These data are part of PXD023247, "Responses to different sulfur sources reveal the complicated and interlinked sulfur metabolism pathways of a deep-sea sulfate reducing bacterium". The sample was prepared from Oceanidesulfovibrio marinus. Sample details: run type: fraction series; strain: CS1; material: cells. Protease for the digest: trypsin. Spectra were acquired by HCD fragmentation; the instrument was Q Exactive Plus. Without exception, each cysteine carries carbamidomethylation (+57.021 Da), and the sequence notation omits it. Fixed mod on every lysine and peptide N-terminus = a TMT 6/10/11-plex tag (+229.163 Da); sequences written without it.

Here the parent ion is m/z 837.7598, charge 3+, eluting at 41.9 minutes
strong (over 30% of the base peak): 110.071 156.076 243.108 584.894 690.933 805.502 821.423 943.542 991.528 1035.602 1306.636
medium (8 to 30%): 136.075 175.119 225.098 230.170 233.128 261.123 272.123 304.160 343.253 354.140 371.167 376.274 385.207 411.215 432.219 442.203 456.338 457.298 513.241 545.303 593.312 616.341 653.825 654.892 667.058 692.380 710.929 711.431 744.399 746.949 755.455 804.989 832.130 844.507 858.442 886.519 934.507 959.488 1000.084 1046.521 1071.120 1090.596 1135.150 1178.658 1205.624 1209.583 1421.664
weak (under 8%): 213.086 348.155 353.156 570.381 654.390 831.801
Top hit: EYAVELGVDPYSTNQALQER (99%)
Molecular formula: C107[13C]4H172N27[15N]O38
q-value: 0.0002
Neutral mass: 2510.258 Da
Annotated peaks: 175.119 -> y1, 304.160 -> y2, 432.219 -> y3, 545.303 -> y4, 616.341 -> y5, 744.399 -> y6, 858.442 -> y7, 959.488 -> y8, 1046.521 -> y9, 1209.583 -> y10, 1306.636 -> y11, 653.825 -> y11(2+), 1421.664 -> y12, 593.312 -> b3, 692.380 -> b4, 821.423 -> b5, 934.507 -> b6, 991.528 -> b7, 1090.596 -> b8, 1205.624 -> b9, 272.123 -> internal GVD, 348.155 -> internal PYS, 385.207 -> internal LGVD, 136.075 -> immonium Y, 230.170 -> cleaved tag